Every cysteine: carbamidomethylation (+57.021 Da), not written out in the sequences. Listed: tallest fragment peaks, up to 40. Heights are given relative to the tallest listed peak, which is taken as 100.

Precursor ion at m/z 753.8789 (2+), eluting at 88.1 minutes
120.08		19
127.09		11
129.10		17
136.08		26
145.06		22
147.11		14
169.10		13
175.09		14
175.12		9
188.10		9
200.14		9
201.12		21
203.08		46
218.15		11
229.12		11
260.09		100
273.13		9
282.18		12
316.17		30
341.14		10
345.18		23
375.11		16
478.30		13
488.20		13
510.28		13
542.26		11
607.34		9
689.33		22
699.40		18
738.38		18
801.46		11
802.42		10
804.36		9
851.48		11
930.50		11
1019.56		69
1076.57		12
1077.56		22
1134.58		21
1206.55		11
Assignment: SGN[Deamidated]IDPAIMEFIAK
Certainty: near certain
PTMs: deamidation on N3
Elemental formula: C67H107N15O22S
Monoisotopic mass: 1505.7436 Da
Precursor error: -0.2 ppm
Explained intensity: 62%
Bond coverage: 9 of 13
Marked peaks:
- 260.09: b3
- 1019.56: y9
- 316.17: int(AIM)
- 145.06: b2
- 689.33: int(PAIMEF)
- 1134.58: y10
- 201.12: y2-NH3
- 120.08: immonium F
- 738.38: y6
- 129.10: y1-H2O
- 147.11: y1
- 510.28: y9++
- 478.30: y4
- 169.10: int(PA)
- 488.20: b5
- 282.18: int(PAI)
- 229.12: int(N[Deamidated]I)
- 218.15: y2
- 542.26: int(PAIME)
- 200.14: y2-H2O
- 607.34: y5

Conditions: The study compares short-read, long-read and hybrid metagenomic assemblies for gene and protein prediction. For one human fecal sample from a healthy volunteer, metatranscriptomic and metaproteomic data were used to check the metagenome-based protein predictions. The single metaproteomic run is searched against the predicted protein databases. Conditions of this sample: organism: human gut metagenome; material: feces; clinical group: healthy; extract: protein fraction from sequential DNA/RNA/protein extraction, in-gel tryptic digest. Digest: trypsin. Mass spectrometer: Q Exactive HF.